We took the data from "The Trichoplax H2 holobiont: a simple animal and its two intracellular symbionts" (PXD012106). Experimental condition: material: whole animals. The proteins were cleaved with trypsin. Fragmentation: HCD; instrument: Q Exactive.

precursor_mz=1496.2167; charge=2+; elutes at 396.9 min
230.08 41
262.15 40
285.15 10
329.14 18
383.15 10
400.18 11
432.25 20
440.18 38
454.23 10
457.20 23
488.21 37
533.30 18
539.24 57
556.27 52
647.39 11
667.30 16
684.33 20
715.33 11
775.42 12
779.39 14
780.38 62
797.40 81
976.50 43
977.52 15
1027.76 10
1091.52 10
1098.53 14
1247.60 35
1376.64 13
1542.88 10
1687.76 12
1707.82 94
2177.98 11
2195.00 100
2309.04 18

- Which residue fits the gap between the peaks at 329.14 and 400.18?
  Peak-to-peak difference 71.04; matches alanine (A), residue mass 71.04.

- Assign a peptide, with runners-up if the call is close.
    DNVAGVQLPNFEPFSEGVDSNELTGLSR	secure, 99%

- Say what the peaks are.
  2195.00 y20; 1707.82 y16; 797.40 b8; 780.38 b8-NH3; 539.24 b6-NH3; 556.27 b6; 976.50 y9; 230.08 b2; 262.15 y2; 440.18 b5-NH3; 488.21 PNFE internal; 1247.60 y12; 457.20 b5; 684.33 b7; 432.25 y4; 533.30 y5; 329.14 b3; 667.30 b7-NH3; 779.39 b8-H2O; 1376.64 y13; 775.42 y7; 400.18 b4; 2177.98 y20-NH3; 1091.52 y10; 285.15 NVA internal; 383.15 b4-NH3

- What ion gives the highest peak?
  Peak at m/z 2195.00, assigned y20: the last 20 residues (PNFEPFSEGVDSNELTGLSR), charge 1+.

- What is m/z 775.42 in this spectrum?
  You are looking at y7 at m/z 775.42, which corresponds to the last 7 residues (ELTGLSR), charge 1+.

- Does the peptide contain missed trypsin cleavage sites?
  Missed sites: 0.